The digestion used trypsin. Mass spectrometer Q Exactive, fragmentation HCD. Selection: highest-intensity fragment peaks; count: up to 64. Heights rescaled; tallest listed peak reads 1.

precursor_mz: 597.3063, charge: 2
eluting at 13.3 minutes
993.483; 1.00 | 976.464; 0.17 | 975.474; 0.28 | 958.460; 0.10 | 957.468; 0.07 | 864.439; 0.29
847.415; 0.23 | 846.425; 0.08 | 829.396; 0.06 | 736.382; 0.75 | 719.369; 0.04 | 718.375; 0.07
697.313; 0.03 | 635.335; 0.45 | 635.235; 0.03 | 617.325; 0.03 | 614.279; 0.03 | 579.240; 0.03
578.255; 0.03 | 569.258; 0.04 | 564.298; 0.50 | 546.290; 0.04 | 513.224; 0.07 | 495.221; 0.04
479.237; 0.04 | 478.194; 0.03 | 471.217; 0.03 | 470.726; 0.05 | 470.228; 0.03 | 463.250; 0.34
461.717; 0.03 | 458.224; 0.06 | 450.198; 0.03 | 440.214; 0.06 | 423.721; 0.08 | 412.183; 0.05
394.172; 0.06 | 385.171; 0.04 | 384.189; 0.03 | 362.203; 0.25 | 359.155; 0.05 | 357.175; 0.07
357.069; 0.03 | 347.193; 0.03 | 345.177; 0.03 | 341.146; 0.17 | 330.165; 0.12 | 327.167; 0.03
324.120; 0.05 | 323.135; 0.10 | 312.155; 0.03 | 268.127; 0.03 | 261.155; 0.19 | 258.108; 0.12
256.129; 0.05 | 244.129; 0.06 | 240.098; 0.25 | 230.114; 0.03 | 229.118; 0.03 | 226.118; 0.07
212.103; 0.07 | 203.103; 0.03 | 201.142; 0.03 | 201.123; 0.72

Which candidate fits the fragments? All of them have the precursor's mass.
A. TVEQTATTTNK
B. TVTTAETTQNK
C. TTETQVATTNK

Chosen: A (TVEQTATTTNK).

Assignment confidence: 99%
Assigned peaks: 201.123 is b(2), 203.103 is internal TT, 212.103 is internal QT-H2O, 229.118 is internal VE, 230.114 is internal QT, 240.098 is internal EQ-H2O, 244.129 is y(2)-NH3, 258.108 is internal EQ, 261.155 is y(2), 312.155 is b(3)-H2O, 330.165 is b(3), 341.146 is internal EQT-H2O, 345.177 is y(3)-NH3, 357.175 is internal VEQ, 359.155 is internal EQT, 362.203 is y(3), 423.721 is y(8)-H2O++, 440.214 is b(4)-H2O, 458.224 is b(4), 463.250 is y(4), 546.290 is y(5)-H2O, 564.298 is y(5), 617.325 is y(6)-H2O, 635.335 is y(6), 718.375 is y(7)-H2O, 736.382 is y(7), 846.425 is y(8)-H2O, 847.415 is y(8)-NH3, 864.439 is y(8), 975.474 is y(9)-H2O, 976.464 is y(9)-NH3, 993.483 is y(9)